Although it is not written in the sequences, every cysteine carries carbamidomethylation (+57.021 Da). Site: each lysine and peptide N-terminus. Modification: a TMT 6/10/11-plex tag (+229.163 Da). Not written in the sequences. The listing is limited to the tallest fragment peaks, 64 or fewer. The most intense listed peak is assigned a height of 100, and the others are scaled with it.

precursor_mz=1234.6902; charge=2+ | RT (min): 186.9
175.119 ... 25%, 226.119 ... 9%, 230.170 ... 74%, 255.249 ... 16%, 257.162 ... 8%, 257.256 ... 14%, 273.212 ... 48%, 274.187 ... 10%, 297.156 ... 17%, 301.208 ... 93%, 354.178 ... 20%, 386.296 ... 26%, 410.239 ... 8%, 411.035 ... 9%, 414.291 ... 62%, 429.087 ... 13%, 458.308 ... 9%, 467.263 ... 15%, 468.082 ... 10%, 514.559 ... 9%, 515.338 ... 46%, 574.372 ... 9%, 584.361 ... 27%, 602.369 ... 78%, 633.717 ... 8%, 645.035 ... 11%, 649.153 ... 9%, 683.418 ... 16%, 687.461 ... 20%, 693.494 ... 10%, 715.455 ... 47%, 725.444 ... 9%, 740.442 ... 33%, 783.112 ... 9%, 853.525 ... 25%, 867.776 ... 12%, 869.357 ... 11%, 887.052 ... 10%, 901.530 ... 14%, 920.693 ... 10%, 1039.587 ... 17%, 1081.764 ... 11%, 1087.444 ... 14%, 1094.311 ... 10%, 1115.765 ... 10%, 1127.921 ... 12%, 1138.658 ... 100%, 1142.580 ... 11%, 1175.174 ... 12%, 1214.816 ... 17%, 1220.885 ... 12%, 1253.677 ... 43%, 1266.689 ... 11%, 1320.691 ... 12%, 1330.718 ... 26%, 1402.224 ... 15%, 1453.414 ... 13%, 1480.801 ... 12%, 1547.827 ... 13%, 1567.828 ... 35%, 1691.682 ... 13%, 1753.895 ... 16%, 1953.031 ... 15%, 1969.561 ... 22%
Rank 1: AITSLWSNIDVGEIGPQALVR (0.99)
Modified residues: only the fixed ones | Molecular formula: C108[13C]4H183N28[15N]O33 | Calculated monoisotopic mass: 2467.3638 Da | Mass error: +0.8 ppm | Matched intensity: 69% | Bond coverage: 16 of 20 | Protein match: Hemoglobin subunit epsilon 1 (A0A3Q2D152) | Taxon: Cyprinodon variegatus | Order taken from the database: N8-I9, G12-E13, P16-Q17, A18-L19
Assigned peaks:
- y11, 1138.658
- b1, 301.208
- b4, 602.369
- cleaved tag, 230.170
- b2, 414.291
- a1, 273.212
- b5, 715.455
- b3, 515.338
- y12, 1253.677
- y15, 1567.828
- y7, 740.442
- b4-H2O, 584.361
- a2, 386.296
- b10, 1330.718
- y8, 853.525
- y1, 175.119
- int. GPQA, 354.178
- a5, 687.461
- int. PQA, 297.156
- y10, 1039.587
- y6, 683.418
- b6, 901.530
- y14, 1480.801
- y2, 274.187
- y4, 458.308
- int. PQ, 226.119
- a4, 574.372
- int. PQAL, 410.239
- y2-NH3, 257.162

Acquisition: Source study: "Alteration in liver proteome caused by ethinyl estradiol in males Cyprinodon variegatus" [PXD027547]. The sample analysed here came from Cyprinodon variegatus. Experimental condition: run type: fraction series; material: liver; sex: male; TMT mix: 5 ethinyl estradiol 100 ng/L pools and 5 solvent control (DMSO) pools; time: 7 days exposure. Protease used: trypsin. The experiment used LTQ Orbitrap Elite as its mass spectrometer.